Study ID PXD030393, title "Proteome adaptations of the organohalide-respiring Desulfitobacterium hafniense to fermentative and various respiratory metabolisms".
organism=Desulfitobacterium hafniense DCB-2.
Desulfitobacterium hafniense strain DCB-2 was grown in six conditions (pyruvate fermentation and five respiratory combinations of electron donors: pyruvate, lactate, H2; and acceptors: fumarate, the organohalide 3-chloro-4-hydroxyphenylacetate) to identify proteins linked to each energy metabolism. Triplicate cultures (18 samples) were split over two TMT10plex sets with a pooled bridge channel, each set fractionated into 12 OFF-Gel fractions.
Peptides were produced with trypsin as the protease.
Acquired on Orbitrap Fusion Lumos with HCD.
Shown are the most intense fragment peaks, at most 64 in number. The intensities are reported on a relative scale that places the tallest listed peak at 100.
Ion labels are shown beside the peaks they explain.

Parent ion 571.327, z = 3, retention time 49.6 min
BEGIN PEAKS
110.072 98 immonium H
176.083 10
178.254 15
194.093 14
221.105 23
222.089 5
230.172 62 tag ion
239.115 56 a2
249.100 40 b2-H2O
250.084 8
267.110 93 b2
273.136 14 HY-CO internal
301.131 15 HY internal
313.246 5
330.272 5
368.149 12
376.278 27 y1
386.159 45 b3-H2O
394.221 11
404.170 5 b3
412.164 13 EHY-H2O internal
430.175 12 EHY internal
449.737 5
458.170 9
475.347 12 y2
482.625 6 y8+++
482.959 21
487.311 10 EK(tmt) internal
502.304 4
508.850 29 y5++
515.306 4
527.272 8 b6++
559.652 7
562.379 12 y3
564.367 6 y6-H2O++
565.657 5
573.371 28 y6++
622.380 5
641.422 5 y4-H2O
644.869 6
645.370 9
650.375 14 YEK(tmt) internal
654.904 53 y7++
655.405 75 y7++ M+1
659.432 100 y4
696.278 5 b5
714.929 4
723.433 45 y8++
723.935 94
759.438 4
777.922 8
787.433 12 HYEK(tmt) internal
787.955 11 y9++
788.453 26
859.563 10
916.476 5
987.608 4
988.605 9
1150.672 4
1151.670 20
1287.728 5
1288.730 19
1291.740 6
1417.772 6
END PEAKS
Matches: {"HEHYEK(tmt)PSVK(tmt)": "99%"}
Modifications: a TMT 6/10/11-plex tag on K6 and a TMT 6/10/11-plex tag on K10 | Cleavages seen: 9 of 9 | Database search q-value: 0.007 | From protein: Small ribosomal subunit protein bS21 (rpsU, B8FUM7) | Position in protein: 35-44 | Species: Desulfitobacterium hafniense | Stretches of unproven order: none